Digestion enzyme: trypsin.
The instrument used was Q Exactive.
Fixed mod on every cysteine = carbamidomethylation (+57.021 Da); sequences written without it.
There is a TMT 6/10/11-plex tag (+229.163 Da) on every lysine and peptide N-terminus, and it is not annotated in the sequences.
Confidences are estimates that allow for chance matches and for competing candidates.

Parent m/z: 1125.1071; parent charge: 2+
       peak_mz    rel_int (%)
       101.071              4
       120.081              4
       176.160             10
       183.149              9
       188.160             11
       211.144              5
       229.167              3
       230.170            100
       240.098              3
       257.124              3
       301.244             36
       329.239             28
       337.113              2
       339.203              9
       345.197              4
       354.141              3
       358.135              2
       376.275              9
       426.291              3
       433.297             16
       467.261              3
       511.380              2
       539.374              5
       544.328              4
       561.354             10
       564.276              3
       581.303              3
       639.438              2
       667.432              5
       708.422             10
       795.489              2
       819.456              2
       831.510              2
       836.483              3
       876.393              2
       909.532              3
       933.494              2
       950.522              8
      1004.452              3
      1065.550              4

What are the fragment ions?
[(230.170, "intact tag"), (301.244, "a1"), (329.239, "b1"), (433.297, "y2"), (561.354, "y3"), (708.422, "y4"), (376.275, "y1"), (339.203, "int. PLQ"), (183.149, "int. PL-28"), (950.522, "y6"), (211.144, "int. PL"), (667.432, "b4"), (539.374, "b3"), (544.328, "y3-17"), (101.071, "imm. Q"), (120.081, "imm. F"), (1065.550, "y7"), (467.261, "int. PLQQ"), (426.291, "b2"), (257.124, "int. QQ"), (836.483, "y5"), (581.303, "int. PLQQN"), (909.532, "b6"), (358.135, "int. QDN"), (511.380, "a3"), (933.494, "y6-17"), (819.456, "y5-17"), (639.438, "a4"), (795.489, "b5")]

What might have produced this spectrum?
VPLQQNFQDNQFQGK (prob. 99%)

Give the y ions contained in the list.
y1, y2, y3, y4, y5, y6 and y7.

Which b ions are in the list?
b1, b2, b3, b4, b5 and b6.

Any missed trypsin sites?
Zero.